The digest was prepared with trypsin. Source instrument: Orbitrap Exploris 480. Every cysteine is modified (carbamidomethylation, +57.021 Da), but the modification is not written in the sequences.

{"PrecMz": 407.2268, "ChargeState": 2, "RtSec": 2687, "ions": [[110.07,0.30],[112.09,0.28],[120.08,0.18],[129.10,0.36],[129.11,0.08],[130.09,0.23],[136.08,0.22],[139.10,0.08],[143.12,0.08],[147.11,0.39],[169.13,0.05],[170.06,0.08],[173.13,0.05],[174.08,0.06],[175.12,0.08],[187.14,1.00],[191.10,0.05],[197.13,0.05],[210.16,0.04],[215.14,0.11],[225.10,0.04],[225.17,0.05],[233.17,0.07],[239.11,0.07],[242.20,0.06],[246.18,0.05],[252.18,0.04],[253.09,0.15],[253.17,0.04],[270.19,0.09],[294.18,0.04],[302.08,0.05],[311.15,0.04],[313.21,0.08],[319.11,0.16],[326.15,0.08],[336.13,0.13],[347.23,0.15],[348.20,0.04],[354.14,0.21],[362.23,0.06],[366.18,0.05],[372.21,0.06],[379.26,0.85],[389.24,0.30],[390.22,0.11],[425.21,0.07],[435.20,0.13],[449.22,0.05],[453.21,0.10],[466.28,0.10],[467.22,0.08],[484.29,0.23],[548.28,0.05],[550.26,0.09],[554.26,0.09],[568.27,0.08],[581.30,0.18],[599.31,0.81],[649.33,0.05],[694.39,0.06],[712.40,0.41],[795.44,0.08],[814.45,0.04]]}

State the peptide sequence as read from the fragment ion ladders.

The precursor has m/z 407.2268 and charge 2+, which gives a neutral mass of 812.439 Da.

The y series is read from the C-terminus and starts from water plus a proton (19.018):
y1 147.11: +128.09 = K
y2 246.18: +99.07 = V
y3 347.23: +101.05 = T
y4 484.29: +137.06 = H
y5 599.31: +115.02 = D
y6 712.40: +113.09 = L/I
Mass difference, last y ion to MH+: 101.05 = T

The b-ion series, read from the N-terminus, with a start of 1.007 (one proton):
b2 215.14: +214.13 = a mass that would fit L/I + T
b4 467.22: +252.08 = a mass that would fit D + H
b5 568.27: +101.05 = T
Delta (MH+ - H2O - last b): 227.17 = a mass that would fit K + V

It matches TLDHTVK, which is 812.439 Da by calculation. Telling L from I takes more than these masses.

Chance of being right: 0.99
Explained peaks: 110.07 -> imm. H | 129.10 -> y1-H2O | 130.09 -> y1-NH3 | 147.11 -> y1 | 187.14 -> a2 | 197.13 -> b2-H2O | 215.14 -> b2 | 225.10 -> int(DH-CO) | 239.11 -> int(HT) | 246.18 -> y2 | 253.09 -> int(DH) | 336.13 -> int(DHT-H2O) | 347.23 -> y3 | 354.14 -> int(DHT) | 366.18 -> int(LDH) | 449.22 -> b4-H2O | 453.21 -> int(DHTV) | 466.28 -> y4-H2O | 467.22 -> b4 | 484.29 -> y4 | 550.26 -> b5-H2O | 568.27 -> b5 | 581.30 -> y5-H2O | 599.31 -> y5 | 649.33 -> b6-H2O | 694.39 -> y6-H2O | 712.40 -> y6